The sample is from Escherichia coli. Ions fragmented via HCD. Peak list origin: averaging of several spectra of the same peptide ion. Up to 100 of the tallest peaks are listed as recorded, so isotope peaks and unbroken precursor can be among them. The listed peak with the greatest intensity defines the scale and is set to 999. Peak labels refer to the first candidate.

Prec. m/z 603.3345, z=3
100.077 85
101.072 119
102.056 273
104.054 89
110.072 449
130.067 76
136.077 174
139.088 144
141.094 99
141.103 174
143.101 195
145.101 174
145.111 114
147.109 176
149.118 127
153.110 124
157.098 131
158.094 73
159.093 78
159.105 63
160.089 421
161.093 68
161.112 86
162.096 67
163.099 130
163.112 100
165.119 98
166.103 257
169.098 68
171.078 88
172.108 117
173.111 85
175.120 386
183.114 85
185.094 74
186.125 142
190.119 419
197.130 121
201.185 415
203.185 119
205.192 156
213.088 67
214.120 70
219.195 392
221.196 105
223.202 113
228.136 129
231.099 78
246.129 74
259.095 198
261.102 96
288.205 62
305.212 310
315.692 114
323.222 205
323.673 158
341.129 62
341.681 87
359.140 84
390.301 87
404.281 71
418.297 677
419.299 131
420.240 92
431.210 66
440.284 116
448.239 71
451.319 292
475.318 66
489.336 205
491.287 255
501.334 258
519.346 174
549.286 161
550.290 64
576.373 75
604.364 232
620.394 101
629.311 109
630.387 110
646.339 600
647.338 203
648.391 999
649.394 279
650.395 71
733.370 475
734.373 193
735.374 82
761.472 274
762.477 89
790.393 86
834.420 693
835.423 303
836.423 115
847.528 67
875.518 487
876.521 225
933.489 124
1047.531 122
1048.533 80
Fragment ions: 648.391 (b3), 834.420 (y7), 418.297 (b1), 646.339 (y5), 875.518 (b5), 733.370 (y6), 175.120 (y1), 305.212 (cleaved tag), 835.423 (y7 M+1), 649.394 (b3 M+1), 761.472 (b4), 102.056 (imm E), 501.334 (b2-H2O), 876.521 (b5 M+1), 647.338 (y5 M+1), 734.373 (y6 M+1), 519.346 (b2), 549.286 (y4), 323.673 (y5++), 419.299 (b1 M+1), 933.489 (y8), 1047.531 (y9), 836.423 (y7 M+2), 630.387 (b3-H2O), 629.311 (y5-NH3), 620.394 (a3), 762.477 (b4 M+1), 390.301 (a1), 359.140 (PTC(cam) internal), 735.374 (y6 M+2), 1048.533 (y9 M+1), 158.094 (y1-NH3), 448.239 (y3), 650.395 (b3 M+2), 847.528 (a5), 431.210 (y3-NH3), 550.290 (y4 M+1), 288.205 (y2), 341.129 (PTC(cam)-H2O internal)
Candidate: (itraq8)-LTEINVTSPTC(cam)IR [confident, 99%]
Modified residues: an iTRAQ 8-plex tag on the N-terminus and carbamidomethylation on C11
Molecular formula: C70[13C]7H134N21[15N]O25S
Intensity explained: 50%
Backbone bonds with an ion: 12 of 12
Protein: Glutathione synthetase (gshB, P04425)
Taxon: Escherichia coli